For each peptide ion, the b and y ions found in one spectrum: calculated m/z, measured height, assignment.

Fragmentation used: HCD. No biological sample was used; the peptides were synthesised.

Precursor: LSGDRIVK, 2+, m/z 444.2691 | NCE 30
147.113	42	y1
201.123	16	b2
246.181	6	y2
258.145	4	b3
344.211	3	y6 2+
387.727	20	y7 2+
515.366	9	y4
529.273	10	b5
630.393	3	y5
642.357	11	b6
687.415	45	y6
741.425	18	b7
774.447	100	y7

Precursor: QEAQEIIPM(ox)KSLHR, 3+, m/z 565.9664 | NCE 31
175.119	13	y1
258.108	12	b2
312.178	3	y2
329.146	17	b3
394.216	4	y6 2+
425.262	4	y3
442.742	100	y7 2+
457.204	1	b4
499.284	18	y8 2+
512.294	11	y4
555.826	7	y9 2+
586.247	5	b5
620.348	20	y10 2+
640.389	11	y5
684.377	7	y11 2+
699.331	3	b6
719.895	14	y12 2+
761.390	8	b13 2+
784.417	4	y13 2+
787.424	4	y6
884.477	45	y7
997.561	3	y8

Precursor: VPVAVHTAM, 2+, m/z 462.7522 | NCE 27
150.058	8	y1
197.128	17	b2
221.095	4	y2
296.197	2	b3
302.184	1	b6 2+
322.143	2	y3
352.708	5	b7 2+
364.692	1	y7 2+
367.234	2	b4
388.227	4	b8 2+
413.218	100	y8 2+
459.202	6	y4
466.302	1	b5
558.270	4	y5
603.361	2	b6
629.308	21	y6
704.409	1	b7
728.376	20	y7
825.429	16	y8

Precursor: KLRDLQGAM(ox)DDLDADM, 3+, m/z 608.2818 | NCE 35
150.058	100	y1
242.186	6	b2
265.085	46	y2
336.122	2	y3
377.732	1	b6 2+
398.287	3	b3
406.243	1	b7 2+
441.761	13	b8 2+
513.314	8	b4
515.279	13	b9 2+
572.793	16	b10 2+
626.398	6	b5
630.306	71	b11 2+
686.848	10	b12 2+
744.362	36	b13 2+
754.457	20	b6
779.880	5	b14 2+
811.478	4	b7
837.394	9	b15 2+
882.516	9	b8
1029.551	3	b9
1259.605	1	b11